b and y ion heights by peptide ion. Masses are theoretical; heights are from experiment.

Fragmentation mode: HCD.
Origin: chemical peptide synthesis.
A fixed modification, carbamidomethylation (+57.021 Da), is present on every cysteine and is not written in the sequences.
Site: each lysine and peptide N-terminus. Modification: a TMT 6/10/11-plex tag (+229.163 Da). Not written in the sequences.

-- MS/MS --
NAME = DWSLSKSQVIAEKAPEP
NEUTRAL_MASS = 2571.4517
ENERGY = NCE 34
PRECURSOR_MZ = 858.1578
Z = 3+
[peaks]
(745.424,100) b9^2, (695.890,96) b8^2, (801.966,63) b10^2,
(345.197,60) b1, (837.485,39) b11^2, (970.541,31) y7,
(902.006,30) b12^2, (631.861,27) b7^2, (770.461,24) y5,
(588.345,23) b6^2, (1083.625,21) y8, (1114.638,20) y16^2,
(342.166,19) y3, (531.276,19) b2, (1080.635,19) b13^2,
(618.308,17) b3, (899.504,17) y6, (1021.599,17) y15^2,
(1116.154,17) b14^2, (1182.693,10) y9, (116.071,9) y1,
(818.425,7) b5, (921.540,7) y13^2, (245.113,6) y2,
(413.203,6) y4, (978.083,6) y14^2, (1489.842,6) b9,
(1602.926,4) b10

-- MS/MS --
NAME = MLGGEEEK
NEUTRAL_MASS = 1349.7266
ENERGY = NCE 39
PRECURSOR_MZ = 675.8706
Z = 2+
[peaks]
(361.211,100) b1, (376.276,47) y1, (877.446,41) y6,
(474.295,39) b2, (990.531,32) y7, (505.318,26) y2,
(634.361,20) y3, (717.380,20) b5, (531.316,16) b3,
(846.423,16) b6, (820.425,13) y5, (975.465,12) b7,
(588.338,10) b4, (763.404,6) y4

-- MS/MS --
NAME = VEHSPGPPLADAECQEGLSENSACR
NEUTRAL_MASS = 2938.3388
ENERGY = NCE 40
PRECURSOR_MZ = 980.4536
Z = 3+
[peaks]
(682.372,100) b4, (458.281,83) b2, (418.727,79) b6^2,
(595.340,65) b3, (341.690,56) b4^2, (993.442,44) y9,
(836.446,37) b6, (823.336,33) y7, (298.174,32) b3^2,
(329.239,32) b1, (175.119,27) y1, (665.354,26) b11^2,
(467.253,24) b7^2, (607.262,23) y5, (1122.484,21) y10,
(493.219,14) y4, (515.780,13) b8^2, (390.216,11) b5^2,
(572.322,11) b9^2, (1410.574,11) y12, (406.187,10) y3,
(736.304,9) y6, (335.150,8) y2, (936.420,8) y8,
(1250.543,8) y11, (607.840,6) b10^2, (1329.700,6) b11,
(1610.653,6) y14, (779.425,5) b5, (700.872,4) b12^2,
(1539.616,4) y13, (1796.717,4) y16, (933.499,3) b7,
(1030.552,2) b8

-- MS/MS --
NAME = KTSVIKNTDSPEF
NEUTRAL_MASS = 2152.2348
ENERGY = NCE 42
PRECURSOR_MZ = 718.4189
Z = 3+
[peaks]
(388.258,100) b3^2, (838.021,95) b9^2, (437.792,65) b4^2,
(874.576,63) b4, (392.182,51) y3, (166.086,49) y1,
(587.428,42) b1, (494.334,37) b5^2, (775.508,35) b3,
(987.660,33) b5, (344.742,23) b2^2, (672.963,21) b6^2,
(294.218,19) b1^2, (729.984,19) b7^2, (688.476,14) b2,
(881.538,12) b10^2, (295.129,9) y2, (479.214,7) y4

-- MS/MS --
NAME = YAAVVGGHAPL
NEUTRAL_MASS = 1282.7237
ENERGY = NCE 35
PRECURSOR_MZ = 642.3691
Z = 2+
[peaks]
(847.488,100) b7, (492.777,87) b8^2, (229.155,82) y2,
(634.376,44) b4, (733.445,29) b5, (535.308,25) b3,
(528.295,24) b9^2, (790.466,21) b6, (984.546,14) b8,
(300.192,9) y3, (464.271,8) b2, (393.234,6) b1,
(1055.583,6) b9

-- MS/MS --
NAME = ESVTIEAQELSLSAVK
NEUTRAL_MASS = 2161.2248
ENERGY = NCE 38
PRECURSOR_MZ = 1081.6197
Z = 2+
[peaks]
(376.276,100) y1, (646.361,91) b4, (888.488,68) b6,
(446.245,61) b2, (359.213,52) b1, (759.445,52) b5,
(545.313,51) b3, (633.413,47) y4, (475.344,46) y2,
(833.529,39) y6, (959.525,37) b7, (546.381,32) y3,
(1216.626,31) b9, (946.613,25) y7, (746.497,23) y5,
(1087.583,21) b8, (1403.794,18) y11, (1274.752,17) y10,
(1329.710,17) b10, (1075.656,14) y8, (1203.715,12) y9,
(1416.742,9) b11, (1617.926,8) y13, (1516.878,5) y12

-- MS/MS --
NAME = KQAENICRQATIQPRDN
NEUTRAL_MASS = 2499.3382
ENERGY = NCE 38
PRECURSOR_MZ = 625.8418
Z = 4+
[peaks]
(515.308,100) b5^2, (571.850,69) b6^2, (667.375,67) b13^3,
(486.947,48) b8^3, (458.287,40) b4^2, (586.994,40) b11^3,
(501.242,36) y4, (624.689,32) b12^3, (651.866,32) b7^2,
(294.218,28) b1^2, (629.300,25) y5, (358.247,24) b2^2,
(843.432,24) y7, (742.384,20) y6, (393.766,19) b3^2,
(529.633,16) b9^3, (879.988,16) b11^2, (914.469,15) y8,
(1042.528,13) y9, (553.312,12) b10^3, (793.397,11) y13^2,
(893.437,9) y15^2, (936.530,9) b12^2, (133.061,7) y1,
(729.916,7) b8^2, (248.088,5) y2, (599.818,5) y10^2,
(679.833,5) y11^2, (751.760,5) b15^3, (957.466,5) y16^2,
(1000.559,5) b13^2, (587.428,4) b1, (699.726,4) b14^3,
(736.375,4) y12^2

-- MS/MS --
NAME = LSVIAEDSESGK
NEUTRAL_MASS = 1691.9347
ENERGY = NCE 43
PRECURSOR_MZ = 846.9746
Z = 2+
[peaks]
(430.286,100) b2, (343.254,61) b1, (529.355,48) b3,
(520.329,22) y3, (642.439,21) b4, (433.297,19) y2,
(376.276,18) y1, (736.404,18) y5, (713.476,9) b5,
(1051.510,8) y8, (957.545,7) b7, (851.431,6) y6,
(649.372,5) y4, (842.518,4) b6, (980.473,4) y7,
(1164.595,4) y9, (1044.578,2) b8, (1350.695,2) y11,
(1173.620,1) b9